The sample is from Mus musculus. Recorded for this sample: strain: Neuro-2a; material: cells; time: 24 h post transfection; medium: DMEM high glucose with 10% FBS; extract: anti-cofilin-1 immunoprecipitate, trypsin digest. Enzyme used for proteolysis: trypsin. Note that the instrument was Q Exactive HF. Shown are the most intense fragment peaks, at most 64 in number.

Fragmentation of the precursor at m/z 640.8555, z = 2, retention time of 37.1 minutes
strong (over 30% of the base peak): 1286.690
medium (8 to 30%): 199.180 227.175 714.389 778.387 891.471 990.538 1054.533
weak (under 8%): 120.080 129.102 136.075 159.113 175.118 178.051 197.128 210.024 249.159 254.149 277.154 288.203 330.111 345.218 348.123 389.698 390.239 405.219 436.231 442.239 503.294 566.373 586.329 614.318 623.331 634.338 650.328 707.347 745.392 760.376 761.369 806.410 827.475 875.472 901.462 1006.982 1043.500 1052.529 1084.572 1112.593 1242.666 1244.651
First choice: ILYLQM(ox)NTLR (0.99)
Modified residues: oxidation on M6 | Theoretical neutral mass: 1279.6958 Da | Mass error: +0.5 ppm | Share of listed intensity explained: 47% | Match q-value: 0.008 | Termini: one end was not made by the enzyme
Annotated peaks: [(175.118, "y1 +R"), (288.203, "y2 +L"), (503.294, "y4 +NT"), (650.328, "y5 +M(ox)"), (778.387, "y6 +Q"), (389.698, "y6^2"), (891.471, "y7 +L"), (1054.533, "y8 +Y"), (227.175, "b2 +IL"), (390.239, "b3 +Y"), (586.329, "y5-CH4SO"), (714.389, "y6-CH4SO"), (760.376, "y6-H2O"), (827.475, "y7-CH4SO"), (990.538, "y8-CH4SO"), (199.180, "a2"), (136.075, "imm(Y)")]